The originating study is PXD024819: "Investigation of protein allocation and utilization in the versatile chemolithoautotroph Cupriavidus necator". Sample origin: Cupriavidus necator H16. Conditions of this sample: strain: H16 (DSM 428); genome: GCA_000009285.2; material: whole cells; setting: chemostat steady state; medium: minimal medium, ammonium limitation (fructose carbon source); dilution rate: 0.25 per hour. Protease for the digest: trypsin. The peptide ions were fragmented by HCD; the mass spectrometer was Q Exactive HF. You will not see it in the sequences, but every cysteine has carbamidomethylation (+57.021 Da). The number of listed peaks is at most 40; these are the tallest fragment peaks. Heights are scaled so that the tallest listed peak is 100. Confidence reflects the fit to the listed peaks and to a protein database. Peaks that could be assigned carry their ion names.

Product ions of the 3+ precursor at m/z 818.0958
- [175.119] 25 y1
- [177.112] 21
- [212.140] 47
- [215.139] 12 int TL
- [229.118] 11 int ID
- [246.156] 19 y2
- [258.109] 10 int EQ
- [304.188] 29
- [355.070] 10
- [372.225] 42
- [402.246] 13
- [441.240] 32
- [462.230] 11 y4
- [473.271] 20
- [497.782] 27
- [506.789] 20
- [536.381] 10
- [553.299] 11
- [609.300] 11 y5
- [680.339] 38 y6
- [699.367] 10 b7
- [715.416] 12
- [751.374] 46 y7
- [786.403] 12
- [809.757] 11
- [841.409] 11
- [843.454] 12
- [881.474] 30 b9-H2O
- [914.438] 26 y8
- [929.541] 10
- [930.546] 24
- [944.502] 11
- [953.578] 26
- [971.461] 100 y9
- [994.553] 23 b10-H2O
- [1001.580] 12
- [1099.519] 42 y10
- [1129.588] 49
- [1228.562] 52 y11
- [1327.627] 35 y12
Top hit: QSLIDAAVTLLVEQGYAAFSEAR
Chance of being right: 99%
Formula: C109H174N28O36; Error: +0.4 ppm; Intensity explained: 52%; Bond coverage: 12 of 22; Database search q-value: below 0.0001; Source protein: TetR/AcrR family transcriptional regulator (H16_B1089, Q0K294); Position in protein: 13-35; Observed mass: 2451.266 Da